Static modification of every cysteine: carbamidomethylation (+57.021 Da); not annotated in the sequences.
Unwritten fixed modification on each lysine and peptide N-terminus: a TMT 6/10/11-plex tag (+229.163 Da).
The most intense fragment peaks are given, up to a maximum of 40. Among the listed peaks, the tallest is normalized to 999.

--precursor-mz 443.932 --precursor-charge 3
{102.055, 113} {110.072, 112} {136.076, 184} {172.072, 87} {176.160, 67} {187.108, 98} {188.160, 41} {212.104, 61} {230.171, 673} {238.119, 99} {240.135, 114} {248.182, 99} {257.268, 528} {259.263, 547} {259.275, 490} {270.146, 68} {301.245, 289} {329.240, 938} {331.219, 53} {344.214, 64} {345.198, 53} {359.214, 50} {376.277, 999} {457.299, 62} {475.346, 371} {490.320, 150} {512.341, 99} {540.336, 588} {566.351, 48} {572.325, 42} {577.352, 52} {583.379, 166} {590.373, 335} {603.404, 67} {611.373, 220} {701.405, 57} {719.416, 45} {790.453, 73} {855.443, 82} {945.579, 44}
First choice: VPNAEDVK
Reliability: firm, 99%
Mods: only the fixed ones | Molecular formula: C53[13C]8H102N12[15N]2O18 | Matched intensity: 61% | Bonds covered: 6 of 7 | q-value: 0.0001 | Precursor neutral mass: 1328.774 Da | Order not fixed by the main ion series: P2-N3
Peaks accounted for:
y1: 376.28
y2: 475.35
y3: 590.37
y4: 719.42
y5: 790.45
b1: 329.24
b3: 540.34
b4: 611.37
b6: 855.44
y4-H2O: 701.41
a1: 301.25
a3: 512.34
a4: 583.38
PN internal: 212.10
immonium E: 102.06
tag ion: 230.17

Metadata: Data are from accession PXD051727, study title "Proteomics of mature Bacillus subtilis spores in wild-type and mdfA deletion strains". Organism of origin: Bacillus subtilis PY79. Digestion protease: trypsin. Data were collected on Orbitrap Fusion.